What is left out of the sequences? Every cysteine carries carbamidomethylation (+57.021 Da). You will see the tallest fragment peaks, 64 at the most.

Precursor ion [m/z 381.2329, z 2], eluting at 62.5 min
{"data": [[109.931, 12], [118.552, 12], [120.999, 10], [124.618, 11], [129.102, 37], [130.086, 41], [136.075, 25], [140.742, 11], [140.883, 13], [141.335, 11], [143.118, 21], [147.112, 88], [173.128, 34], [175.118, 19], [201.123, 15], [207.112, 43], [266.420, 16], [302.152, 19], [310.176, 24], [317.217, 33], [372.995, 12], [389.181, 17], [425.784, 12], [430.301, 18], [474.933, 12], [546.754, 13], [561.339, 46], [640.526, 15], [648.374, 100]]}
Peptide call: LSMLGIK [75%]; else LSMLGLK [20%]
Precursor neutral mass: 760.451 Da
Interpreted peaks, assuming the first: 147.112 y1; 317.217 y3; 430.301 y4; 561.339 y5; 648.374 y6; 201.123 b2; 129.102 y1-H2O; 130.086 y1-NH3; 173.128 a2; 302.152 MLG internal; 389.181 SMLG internal

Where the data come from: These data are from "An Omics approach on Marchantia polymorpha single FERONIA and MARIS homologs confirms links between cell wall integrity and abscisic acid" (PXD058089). Organism of origin: Marchantia polymorpha. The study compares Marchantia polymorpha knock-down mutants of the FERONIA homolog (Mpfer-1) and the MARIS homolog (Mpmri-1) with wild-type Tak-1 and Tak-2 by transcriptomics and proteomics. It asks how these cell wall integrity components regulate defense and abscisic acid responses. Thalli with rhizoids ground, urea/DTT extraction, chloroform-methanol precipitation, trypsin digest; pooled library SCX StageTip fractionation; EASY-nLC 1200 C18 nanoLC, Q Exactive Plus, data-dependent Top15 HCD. Enzymatic digestion was performed using trypsin. Fragmentation by HCD; spectra measured on Q Exactive Plus.